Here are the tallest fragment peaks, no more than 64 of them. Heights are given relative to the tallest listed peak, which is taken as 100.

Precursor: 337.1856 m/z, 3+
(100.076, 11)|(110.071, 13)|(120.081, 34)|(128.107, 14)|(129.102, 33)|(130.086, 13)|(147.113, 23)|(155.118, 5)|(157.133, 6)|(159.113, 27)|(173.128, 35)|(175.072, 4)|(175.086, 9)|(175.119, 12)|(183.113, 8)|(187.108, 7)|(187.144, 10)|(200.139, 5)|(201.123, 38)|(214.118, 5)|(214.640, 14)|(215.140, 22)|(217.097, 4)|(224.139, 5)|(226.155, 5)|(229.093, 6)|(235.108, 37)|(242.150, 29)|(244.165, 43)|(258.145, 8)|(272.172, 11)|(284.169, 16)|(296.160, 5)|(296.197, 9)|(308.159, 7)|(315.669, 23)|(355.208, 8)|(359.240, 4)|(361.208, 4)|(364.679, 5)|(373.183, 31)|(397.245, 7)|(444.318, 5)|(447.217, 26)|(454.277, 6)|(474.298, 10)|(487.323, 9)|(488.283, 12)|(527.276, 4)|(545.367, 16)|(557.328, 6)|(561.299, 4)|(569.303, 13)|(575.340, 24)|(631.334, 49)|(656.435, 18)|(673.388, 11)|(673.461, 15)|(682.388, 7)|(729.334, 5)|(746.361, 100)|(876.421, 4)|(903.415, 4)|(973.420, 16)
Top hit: VNNLDVAHK
Probability: 90%
Mods: none
Monoisotopic mass: 1008.5352 Da
Precursor mass error: -0.3 ppm
Backbone bonds with an ion: 7 of 8
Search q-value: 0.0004
Observed mass: 1008.535 Da
Order not shown by the fragments: V1-N2
Interpreted peaks: 147.113 y1, 284.169 y2, 355.208 y3, 454.277 y4, 569.303 y5, 682.388 y6, 214.118 b2, 129.102 y1-H2O, 130.086 y1-NH3, 110.071 imm(H)

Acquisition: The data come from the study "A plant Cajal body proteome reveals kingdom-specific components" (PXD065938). Sample: Nicotiana benthamiana. Conditions of this sample: material: leaf nuclear fractions and isolated Cajal bodies; extract: fluorescence-activated sorted nuclei and particles, crosslink reversed; method: label-free, Orbitrap Exploris 480, top20 HCD; pooled peak list. Proteolysis was carried out with trypsin. These are deconvoluted peaks, so an ion of higher charge, the precursor included, can appear at its 1+ m/z.